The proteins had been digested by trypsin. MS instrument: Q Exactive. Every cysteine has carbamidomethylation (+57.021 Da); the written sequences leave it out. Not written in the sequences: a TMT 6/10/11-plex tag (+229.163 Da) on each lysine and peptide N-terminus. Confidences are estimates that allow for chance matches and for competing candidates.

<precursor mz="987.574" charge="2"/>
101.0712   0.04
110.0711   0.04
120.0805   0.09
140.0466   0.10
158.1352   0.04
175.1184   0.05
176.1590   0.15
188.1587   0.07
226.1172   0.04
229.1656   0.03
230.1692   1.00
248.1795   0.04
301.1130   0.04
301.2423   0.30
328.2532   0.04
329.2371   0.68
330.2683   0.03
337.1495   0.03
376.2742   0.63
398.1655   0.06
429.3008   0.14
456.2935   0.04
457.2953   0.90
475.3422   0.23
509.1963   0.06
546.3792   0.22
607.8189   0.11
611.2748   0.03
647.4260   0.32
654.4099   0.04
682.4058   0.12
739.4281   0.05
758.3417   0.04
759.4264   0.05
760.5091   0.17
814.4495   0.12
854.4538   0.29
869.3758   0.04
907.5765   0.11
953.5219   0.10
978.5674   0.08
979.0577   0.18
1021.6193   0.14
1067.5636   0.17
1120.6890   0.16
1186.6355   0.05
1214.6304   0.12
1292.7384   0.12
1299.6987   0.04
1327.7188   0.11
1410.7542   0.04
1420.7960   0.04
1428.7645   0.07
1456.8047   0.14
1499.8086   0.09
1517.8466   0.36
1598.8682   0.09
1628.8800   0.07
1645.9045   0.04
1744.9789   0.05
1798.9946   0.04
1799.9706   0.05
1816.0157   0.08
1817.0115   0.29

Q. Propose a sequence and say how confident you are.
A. VQPQGDVNFLTAVK - 99%

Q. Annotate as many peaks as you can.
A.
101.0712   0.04 [imm(Q)]
110.0711   0.04 [?]
120.0805   0.09 [imm(F)]
140.0466   0.10 [?]
158.1352   0.04 [?]
175.1184   0.05 [?]
176.1590   0.15 [?]
188.1587   0.07 [?]
226.1172   0.04 [internal QP]
229.1656   0.03 [?]
230.1692   1.00 [intact tag]
248.1795   0.04 [?]
301.1130   0.04 [internal QGD]
301.2423   0.30 [a1]
328.2532   0.04 [?]
329.2371   0.68 [b1]
330.2683   0.03 [?]
337.1495   0.03 [?]
376.2742   0.63 [y1]
398.1655   0.06 [internal PQGD]
429.3008   0.14 [a2]
456.2935   0.04 [?]
457.2953   0.90 [b2]
475.3422   0.23 [y2]
509.1963   0.06 [?]
546.3792   0.22 [y3]
607.8189   0.11 [?]
611.2748   0.03 [internal PQGDVN]
647.4260   0.32 [y4]
654.4099   0.04 [a4]
682.4058   0.12 [b4]
739.4281   0.05 [b5]
758.3417   0.04 [?]
759.4264   0.05 [y12^2]
760.5091   0.17 [y5]
814.4495   0.12 [y13-H2O^2]
854.4538   0.29 [b6]
869.3758   0.04 [?]
907.5765   0.11 [y6]
953.5219   0.10 [b7]
978.5674   0.08 [parent-H2O^2]
979.0577   0.18 [parent-NH3^2]
1021.6193   0.14 [y7]
1067.5636   0.17 [b8]
1120.6890   0.16 [y8]
1186.6355   0.05 [a9]
1214.6304   0.12 [b9]
1292.7384   0.12 [y10]
1299.6987   0.04 [?]
1327.7188   0.11 [b10]
1410.7542   0.04 [b11-H2O]
1420.7960   0.04 [y11]
1428.7645   0.07 [b11]
1456.8047   0.14 [?]
1499.8086   0.09 [b12]
1517.8466   0.36 [y12]
1598.8682   0.09 [b13]
1628.8800   0.07 [y13-NH3]
1645.9045   0.04 [y13]
1744.9789   0.05 [?]
1798.9946   0.04 [?]
1799.9706   0.05 [?]
1816.0157   0.08 [?]
1817.0115   0.29 [?]

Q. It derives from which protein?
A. 26S proteasome non-ATPase regulatory subunit 4 (NEMVEDRAFT_v1g236108, A7SYY2), residues 77 to 90.

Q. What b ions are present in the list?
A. b1, b2, b4, b5, b6, b7, b8, b9, b10, b11, b12 and b13.

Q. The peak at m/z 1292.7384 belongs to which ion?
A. m/z 1292.7384 is due to y10, that is, the last 10 residues (GDVNFLTAVK), charge 1+.